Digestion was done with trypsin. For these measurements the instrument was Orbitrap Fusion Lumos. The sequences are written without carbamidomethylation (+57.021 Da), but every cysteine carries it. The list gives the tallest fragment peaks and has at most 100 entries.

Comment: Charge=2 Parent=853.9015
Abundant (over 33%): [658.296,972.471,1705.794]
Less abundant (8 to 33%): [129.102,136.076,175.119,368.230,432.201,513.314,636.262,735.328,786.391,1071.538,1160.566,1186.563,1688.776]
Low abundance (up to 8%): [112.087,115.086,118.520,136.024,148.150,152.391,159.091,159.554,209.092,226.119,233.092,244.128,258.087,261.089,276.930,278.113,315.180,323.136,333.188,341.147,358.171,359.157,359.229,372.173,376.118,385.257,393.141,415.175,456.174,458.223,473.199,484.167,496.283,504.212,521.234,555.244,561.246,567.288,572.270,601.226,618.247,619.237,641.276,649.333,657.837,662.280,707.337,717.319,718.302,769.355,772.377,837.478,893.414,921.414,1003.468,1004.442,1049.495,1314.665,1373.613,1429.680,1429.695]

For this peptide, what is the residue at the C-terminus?
Arginine [R].

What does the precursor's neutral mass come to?
1705.788 Da, calculated as (m/z − 1.00728) × 2.

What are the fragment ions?
112.087 is immonium R-NH3, 136.076 is immonium Y, 159.091 is immonium W, 175.119 is y1, 244.128 is DK internal, 261.089 is b2-NH3, 278.113 is b2, 315.180 is WK internal, 358.171 is NDK internal, 359.157 is b6-H2O^2, 376.118 is b3-NH3, 393.141 is b3, 415.175 is y3-NH3, 432.201 is y3, 458.223 is DKDV internal, 473.199 is NDKD internal, 504.212 is b4-NH3, 521.234 is b4, 561.246 is y4, 618.247 is b5-H2O, 619.237 is b5-NH3, 636.262 is b5, 641.276 is y5-NH3, 657.837 is y10^2, 658.296 is y5, 707.337 is a6, 717.319 is b6-H2O, 718.302 is b6-NH3, 735.328 is b6, 769.355 is y6-NH3, 772.377 is y12^2, 786.391 is y6, 893.414 is a7, 921.414 is b7, 972.471 is y7, 1049.495 is b8, 1071.538 is y8, 1186.563 is y9, 1314.665 is y10, 1429.695 is y11

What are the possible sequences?
YNDKDVWKPEPCR 0.99